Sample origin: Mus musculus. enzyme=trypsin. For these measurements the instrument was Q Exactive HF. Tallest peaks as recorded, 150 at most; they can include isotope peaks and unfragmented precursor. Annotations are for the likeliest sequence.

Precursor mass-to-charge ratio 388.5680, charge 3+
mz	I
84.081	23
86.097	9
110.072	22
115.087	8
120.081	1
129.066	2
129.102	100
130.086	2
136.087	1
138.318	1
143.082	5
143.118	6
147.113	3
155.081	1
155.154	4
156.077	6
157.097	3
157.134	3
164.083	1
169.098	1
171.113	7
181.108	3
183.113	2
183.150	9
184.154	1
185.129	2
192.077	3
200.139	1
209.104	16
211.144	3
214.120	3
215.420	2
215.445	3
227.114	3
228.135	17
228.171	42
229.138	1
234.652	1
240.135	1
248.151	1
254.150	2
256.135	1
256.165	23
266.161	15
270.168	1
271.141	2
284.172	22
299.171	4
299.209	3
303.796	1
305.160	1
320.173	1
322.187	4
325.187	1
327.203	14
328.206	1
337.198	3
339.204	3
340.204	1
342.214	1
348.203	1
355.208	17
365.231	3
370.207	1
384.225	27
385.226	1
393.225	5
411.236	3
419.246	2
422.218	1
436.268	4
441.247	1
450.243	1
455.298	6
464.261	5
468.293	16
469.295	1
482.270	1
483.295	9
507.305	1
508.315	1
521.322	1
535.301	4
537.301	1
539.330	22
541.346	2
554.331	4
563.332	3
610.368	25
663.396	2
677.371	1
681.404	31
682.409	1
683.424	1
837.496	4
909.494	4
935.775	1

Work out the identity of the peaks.
y1 (147.113), y2 (284.172), y3 (355.208), y4 (468.293), y4 2+ (234.652), y5 (539.330), y5 2+ (270.168), y6 (610.368), y7 (681.404), y9 (837.496), b1 (157.097), b2 (256.165), b3 (327.203), b4 (384.225), b5 (483.295), b6 (554.331), y1-NH3 (130.086), y2-H2O (266.161), y3-H2O (337.198), a1 (129.102), a2 (228.171), a3 (299.209), a5 (455.298), internal AA-CO (115.087), internal AG (129.066), internal AA (143.082), internal VA-CO (143.118), internal AL-CO (157.134), internal VA (171.113), internal AH-CO (181.108), internal AL (185.129), internal AH (209.104), internal AAA (214.120), internal VAG (228.135), internal AGVA (299.171), internal LAH (322.187), internal ALAH (393.225), imm. K-NH3 (84.081), imm. L/I (86.097), imm. H (110.072), internal VAG iso1 (229.138), b3 iso1 (328.206), b4 iso1 (385.226), y4 iso1 (469.295), y7 iso1 (682.409)

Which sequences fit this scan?
(+57.02)-VVAGVAAALAHK
ID confidence: 90%

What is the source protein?
Beta-globin (Hbb-bs, A8DUK4), residues 134 to 145 (other genes whose proteins hold it: 1).